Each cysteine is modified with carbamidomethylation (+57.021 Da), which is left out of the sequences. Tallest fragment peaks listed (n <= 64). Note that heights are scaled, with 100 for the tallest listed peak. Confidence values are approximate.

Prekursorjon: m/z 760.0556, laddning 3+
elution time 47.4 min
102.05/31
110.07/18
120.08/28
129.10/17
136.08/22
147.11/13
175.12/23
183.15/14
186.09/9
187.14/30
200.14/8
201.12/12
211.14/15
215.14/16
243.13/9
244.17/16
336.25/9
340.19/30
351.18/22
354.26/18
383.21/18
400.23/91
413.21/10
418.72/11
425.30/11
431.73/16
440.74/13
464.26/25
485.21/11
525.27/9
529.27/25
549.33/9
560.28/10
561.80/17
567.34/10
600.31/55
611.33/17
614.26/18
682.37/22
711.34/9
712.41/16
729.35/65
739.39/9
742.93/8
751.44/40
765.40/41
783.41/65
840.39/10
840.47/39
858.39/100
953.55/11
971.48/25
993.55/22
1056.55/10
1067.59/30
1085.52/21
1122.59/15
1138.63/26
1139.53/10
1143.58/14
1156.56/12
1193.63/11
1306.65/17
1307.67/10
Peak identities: {"102.05": "immonium E", "110.07": "immonium H", "120.08": "immonium F", "175.12": "y1", "183.15": "int. PL-CO", "186.09": "int. AN", "211.14": "int. PL", "215.14": "int. LE-CO", "243.13": "int. LE", "340.19": "int. PLE", "351.18": "b3", "383.21": "y4-NH3", "400.23": "y4", "431.73": "b8-H2O(2+)", "440.74": "b8(2+)", "464.26": "b4", "525.27": "int. PLEAN", "529.27": "y5", "561.80": "b10(2+)", "600.31": "y6", "611.33": "b5", "682.37": "b6", "711.34": "y7-H2O", "729.35": "y7", "765.40": "b7-H2O", "783.41": "b7", "840.39": "y8-H2O", "858.39": "y8", "971.48": "y9", "993.55": "b9", "1085.52": "y10", "1122.59": "b10", "1139.53": "y11-NH3", "1156.56": "y11", "1193.63": "b11", "1307.67": "b12"}
Proposed sequence: NVHLFATPLEANLEEAEPGAR
Match probability: 99%
Mods: none; Formula: C100H156N28O33; Organism: Mus musculus; Order not fixed by the main ion series: N1-H3, P18-A20

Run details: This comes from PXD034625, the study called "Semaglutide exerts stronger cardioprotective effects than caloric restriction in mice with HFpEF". Species of origin: Mus musculus. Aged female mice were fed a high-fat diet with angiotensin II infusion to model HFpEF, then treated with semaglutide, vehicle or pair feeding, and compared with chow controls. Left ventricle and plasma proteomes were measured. Conditions of this sample: material: blood plasma. Protein cleavage by trypsin. Acquired with HCD fragmentation.